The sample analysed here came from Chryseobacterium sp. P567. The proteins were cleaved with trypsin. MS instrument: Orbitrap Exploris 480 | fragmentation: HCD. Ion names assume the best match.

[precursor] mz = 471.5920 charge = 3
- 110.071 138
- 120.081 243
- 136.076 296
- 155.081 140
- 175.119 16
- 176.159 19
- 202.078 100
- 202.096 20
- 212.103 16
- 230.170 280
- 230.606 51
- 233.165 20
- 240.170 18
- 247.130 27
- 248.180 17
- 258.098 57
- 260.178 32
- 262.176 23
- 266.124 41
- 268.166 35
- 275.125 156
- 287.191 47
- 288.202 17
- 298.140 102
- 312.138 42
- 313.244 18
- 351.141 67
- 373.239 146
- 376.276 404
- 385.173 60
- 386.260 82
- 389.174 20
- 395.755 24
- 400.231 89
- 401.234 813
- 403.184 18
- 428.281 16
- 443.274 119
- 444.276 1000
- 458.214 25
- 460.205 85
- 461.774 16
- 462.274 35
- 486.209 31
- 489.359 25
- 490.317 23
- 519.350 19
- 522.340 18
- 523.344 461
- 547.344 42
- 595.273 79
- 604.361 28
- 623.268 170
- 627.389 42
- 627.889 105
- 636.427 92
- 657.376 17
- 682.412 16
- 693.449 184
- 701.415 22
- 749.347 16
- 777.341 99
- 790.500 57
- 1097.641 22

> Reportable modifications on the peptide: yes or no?
Yes, record a TMT 6/10/11-plex tag on K10.

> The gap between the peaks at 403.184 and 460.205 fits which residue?
It works out to 57.021, which fits glycine (G) (residue mass 57.021).

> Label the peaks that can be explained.
- 376.276: y1
- 523.344: y2
- 262.176: y2^2+
- 636.427: y3
- 693.449: y4
- 790.500: y5
- 395.755: y5^2+
- 275.125: b2
- 403.184: b3
- 202.096: b3^2+
- 460.205: b4
- 230.606: b4^2+
- 623.268: b5
- 312.138: b5^2+
- 777.341: b7
- 389.174: b7^2+
- 385.173: b3-18
- 247.130: a2
- 595.273: a5
- 749.347: a7
- 155.081: int(PG)
- 266.124: int(HQ)
- 268.166: int(PGL)
- 486.209: int(HQGY)
- 110.071: imm(H)
- 120.081: imm(F)
- 136.076: imm(Y)
- 230.170: whole tag

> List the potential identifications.
HHQGYPGLFK(tmt)
Conf.: near certain
Not ruled out: n/a

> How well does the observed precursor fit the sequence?
m/z calculated: 471.5927. Resulting error: -1.5 ppm.